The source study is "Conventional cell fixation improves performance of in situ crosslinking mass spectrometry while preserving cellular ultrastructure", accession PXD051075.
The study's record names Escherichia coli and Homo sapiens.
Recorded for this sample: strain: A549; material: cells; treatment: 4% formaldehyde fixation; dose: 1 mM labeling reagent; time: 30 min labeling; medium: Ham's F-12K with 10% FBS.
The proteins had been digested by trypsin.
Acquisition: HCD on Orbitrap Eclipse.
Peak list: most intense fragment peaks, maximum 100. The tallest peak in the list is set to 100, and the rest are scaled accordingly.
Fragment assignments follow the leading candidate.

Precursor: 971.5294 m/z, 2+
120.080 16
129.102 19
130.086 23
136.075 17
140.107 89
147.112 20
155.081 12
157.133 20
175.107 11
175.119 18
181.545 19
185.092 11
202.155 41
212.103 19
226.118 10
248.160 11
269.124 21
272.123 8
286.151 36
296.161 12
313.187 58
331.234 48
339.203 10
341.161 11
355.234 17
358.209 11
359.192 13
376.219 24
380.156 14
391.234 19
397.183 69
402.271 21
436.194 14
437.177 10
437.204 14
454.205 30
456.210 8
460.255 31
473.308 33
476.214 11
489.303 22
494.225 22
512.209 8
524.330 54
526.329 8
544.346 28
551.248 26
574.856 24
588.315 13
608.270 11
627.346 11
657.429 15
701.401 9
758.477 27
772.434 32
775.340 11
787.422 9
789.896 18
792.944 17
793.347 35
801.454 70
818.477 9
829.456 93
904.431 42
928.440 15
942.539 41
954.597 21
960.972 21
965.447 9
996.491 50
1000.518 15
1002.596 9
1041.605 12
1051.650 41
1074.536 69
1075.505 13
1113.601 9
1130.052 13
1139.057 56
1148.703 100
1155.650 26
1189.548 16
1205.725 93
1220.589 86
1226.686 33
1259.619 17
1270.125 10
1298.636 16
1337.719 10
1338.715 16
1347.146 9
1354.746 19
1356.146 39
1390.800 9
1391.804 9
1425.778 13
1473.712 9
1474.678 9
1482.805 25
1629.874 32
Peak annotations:
- y1 +K, 147.112
- y2 +T, 248.160
- y3 +Q, 376.219
- y4 +I, 489.303
- y6 +PW, 772.434
- y7 +G, 829.456
- y8 +I, 942.539
- y9 +V, 1041.605
- y10 +N, 1155.650
- y11 +A, 1226.686
- y12 +Q, 1354.746
- y13 +A, 1425.778
- y14 +G, 1482.805
- y15 +F, 1629.874
- b2 +K(prop)Q, 313.187
- b3 +F, 460.255
- b5 +GA, 588.315
- b9, 1000.518
- b10 +I, 1113.601
- y1-18, 129.102
- y1-17, 130.086
- y3-18, 358.209
- y3-17, 359.192
- y12-17, 1337.719
- b2-17, 296.161
- a1, 157.133
- int GPW, 341.161
- immonium F, 120.080
- y12-17 13C, 1338.715
Candidate: K(prop)QFGAQANVIGPWIQTK (high)
Theoretical neutral mass: 1941.0472 Da | Backbone bonds with an ion: 14 of 16 | Protein match: Alpha-actinin-1 (ACTN1, P12814) | Location: 633-649 | Measured neutral mass: 1941.044 Da